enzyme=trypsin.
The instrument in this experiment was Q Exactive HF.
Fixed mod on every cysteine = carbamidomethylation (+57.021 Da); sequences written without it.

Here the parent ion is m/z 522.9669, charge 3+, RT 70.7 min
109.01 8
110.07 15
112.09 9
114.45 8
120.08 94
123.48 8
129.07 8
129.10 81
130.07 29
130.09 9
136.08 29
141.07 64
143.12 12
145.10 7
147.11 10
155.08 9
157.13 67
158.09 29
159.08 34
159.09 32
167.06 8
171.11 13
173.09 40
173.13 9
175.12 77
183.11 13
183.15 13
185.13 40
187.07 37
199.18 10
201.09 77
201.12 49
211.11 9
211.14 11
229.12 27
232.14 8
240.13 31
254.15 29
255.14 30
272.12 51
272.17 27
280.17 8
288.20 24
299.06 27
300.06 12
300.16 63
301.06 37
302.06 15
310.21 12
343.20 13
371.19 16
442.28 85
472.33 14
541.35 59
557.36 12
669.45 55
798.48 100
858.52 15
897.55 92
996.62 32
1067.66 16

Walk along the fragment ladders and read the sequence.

The precursor appears at m/z 522.9669 with charge 3+; its neutral mass is 1565.879 Da.

y ladder, read from the C-terminal end, beginning with water plus a proton (19.018):
y1 175.12: +156.10 = R
y2 272.17: +97.05 = P
y4 442.28: +170.11 = tentatively A + V, or G + L/I, order unknown
y5 541.35: +99.07 = V
y6 669.45: +128.10 = K
y7 798.48: +129.03 = E
y8 897.55: +99.07 = V
y9 996.62: +99.07 = V
y10 1067.66: +71.04 = A
Between the last y ion and the whole peptide (MH+): 499.23 = a stretch that the mass alone does not identify

With a proton (1.007) as the starting point, the b ladder from the N-terminus reads:
b 187.07: +186.06 = tentatively W, or A + D, or E + G, order unknown
b 300.16: +113.09 = L/I
b 371.19: +71.03 = A

The complement of y 1067.66 lies 129.04 from b 371.19: E

Putting the steps together: {186.06}LAEAVVEKV{170.11}PR. This is not a full sequence. Read L as L or I.

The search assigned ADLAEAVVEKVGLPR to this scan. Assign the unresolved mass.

186.06 = AD (calculated 186.064)
170.11 = GL (calculated 170.106)
The whole peptide comes to 1565.878 Da, against 1565.879 measured.

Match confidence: 99%
Peak annotations: immonium R-NH3 = 112.09; int. AV-CO = 143.12; int. LA-CO = 157.13; y1-NH3 = 158.09; a2 = 159.08; int. AV = 171.11; int. AE-CO = 173.09; y1 = 175.12; int. LP-CO = 183.15; int. LA = 185.13; b2 = 187.07; int. AE = 201.09; int. DL-CO = 201.12; int. LP = 211.14; int. DL = 229.12; y2-NH3 = 255.14; int. AEA = 272.12; y2 = 272.17; b3 = 300.16; a4 = 343.20; b4 = 371.19; y4 = 442.28; y5 = 541.35; y6 = 669.45; y7 = 798.48; y8 = 897.55; y9 = 996.62; y10 = 1067.66